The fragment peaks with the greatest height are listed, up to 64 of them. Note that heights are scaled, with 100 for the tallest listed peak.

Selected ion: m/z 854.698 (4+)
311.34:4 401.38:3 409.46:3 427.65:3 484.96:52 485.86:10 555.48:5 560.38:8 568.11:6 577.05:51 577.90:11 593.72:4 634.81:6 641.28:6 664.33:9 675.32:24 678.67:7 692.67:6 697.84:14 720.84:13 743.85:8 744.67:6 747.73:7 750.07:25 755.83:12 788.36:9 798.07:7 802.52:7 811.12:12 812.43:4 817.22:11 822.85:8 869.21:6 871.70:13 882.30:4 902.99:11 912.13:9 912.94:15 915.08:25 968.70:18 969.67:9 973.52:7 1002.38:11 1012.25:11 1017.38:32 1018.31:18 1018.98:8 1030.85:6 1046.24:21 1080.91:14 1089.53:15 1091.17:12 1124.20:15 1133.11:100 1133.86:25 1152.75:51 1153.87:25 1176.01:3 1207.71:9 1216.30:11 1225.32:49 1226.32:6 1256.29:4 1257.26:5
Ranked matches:
* TKVPEVTKPSLSQPTAASPIGSSPSPPVN(+0.98)GGNNAK - 0.75
* something unlisted - 0.25
Assigned peaks:
  560.38 y6
  675.32 y7
  871.70 y9
  968.70 y10
  484.96 y10++
  1152.75 y12
  577.05 y12++
  692.67 y15++
  555.48 b5
  1017.38 b20++
  697.84 b21+++
  1089.53 b22++
  1133.11 b23++
  817.22 b25+++
  1002.38 y22-H2O++
  311.34 b3-H2O
  409.46 b4-NH3
  755.83 b23+++ or b7
  912.13 y20++ or b18++
  969.67 y10 iso1
  1153.87 y12 iso1

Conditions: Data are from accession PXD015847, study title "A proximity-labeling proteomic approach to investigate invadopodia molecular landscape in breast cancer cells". Sample from Homo sapiens. Conditions of this sample: strain: MDA-MB-231; material: cells; extract: avidin pulldown of biotinylated proteins. Proteins were subjected to digestion with trypsin. Mass spectrometer used: LTQ Orbitrap Velos. Fragment masses are of low resolution, good to about 0.5 m/z.